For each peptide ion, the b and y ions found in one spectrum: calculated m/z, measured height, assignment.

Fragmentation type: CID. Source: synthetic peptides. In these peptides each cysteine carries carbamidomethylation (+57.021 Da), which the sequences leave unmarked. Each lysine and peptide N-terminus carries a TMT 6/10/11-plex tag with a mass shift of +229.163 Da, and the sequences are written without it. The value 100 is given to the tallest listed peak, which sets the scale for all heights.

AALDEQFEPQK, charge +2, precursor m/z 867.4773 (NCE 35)
301.207	7	b1
372.244	12	b2
376.276	19	y1
485.328	10	b3
503.282	3	y6²⁺
504.334	3	y2
600.355	62	b4
601.387	100	y3
729.398	16	b5
730.430	17	y4
857.457	16	b6
877.498	9	y5
1004.525	18	b7
1005.557	14	y6
1133.568	63	b8
1134.599	53	y7
1230.620	1	b9
1249.626	12	y8
1358.679	5	b10
1362.710	7	y9
1433.747	6	y10

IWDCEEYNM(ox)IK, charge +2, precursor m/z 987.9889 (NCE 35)
343.254	16	b1
376.276	22	y1
489.360	10	y2
529.334	11	b2
636.395	3	y3
644.361	100	b3
750.438	7	y4
804.391	6	b4
816.865	1	y10²⁺
913.501	16	y5
933.434	18	b5
1042.544	8	y6
1062.476	24	b6
1171.587	3	y7
1225.540	13	b7
1331.617	43	y8
1339.583	12	b8
1446.644	8	y9
1486.618	7	b9
1599.702	9	b10
1632.724	17	y10

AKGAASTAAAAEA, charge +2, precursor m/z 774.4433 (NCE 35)
472.800	2	b6²⁺
523.324	7	b7²⁺
558.843	23	b8²⁺
594.361	55	b9²⁺
629.880	84	b10²⁺
658.465	2	b2
665.398	71	b11²⁺
729.919	100	b12²⁺
786.524	1	b4
857.561	2	b5
944.593	2	b6
1045.641	2	b7
1116.678	3	b8
1187.715	3	b9
1258.752	1	b10

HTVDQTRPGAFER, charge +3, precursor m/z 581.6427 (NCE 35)
175.119	3	y1
226.119	1	y3²⁺
338.674	3	y6²⁺
341.690	2	b4²⁺
367.229	4	b1
405.719	2	b5²⁺
416.725	1	y7²⁺
451.230	2	y3
456.243	1	b6²⁺
467.249	2	y8²⁺
468.277	3	b2
522.267	17	y4
531.278	100	y9²⁺
534.293	9	b7²⁺
567.345	16	b3
638.326	3	y11²⁺
646.849	4	b10²⁺
676.341	15	y6
682.372	41	b4
688.849	12	y12²⁺
720.383	8	b11²⁺
784.905	49	b12²⁺
810.431	1	b5

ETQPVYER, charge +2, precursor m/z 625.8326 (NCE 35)
175.119	2	y1
304.162	3	y2
359.213	29	b1
460.260	19	b2
467.225	9	y3
566.293	2	y4
588.319	100	b3
663.346	58	y5
685.372	11	b4
784.440	100	b5
791.405	19	y6
892.452	72	y7
947.504	40	b6
1076.546	68	b7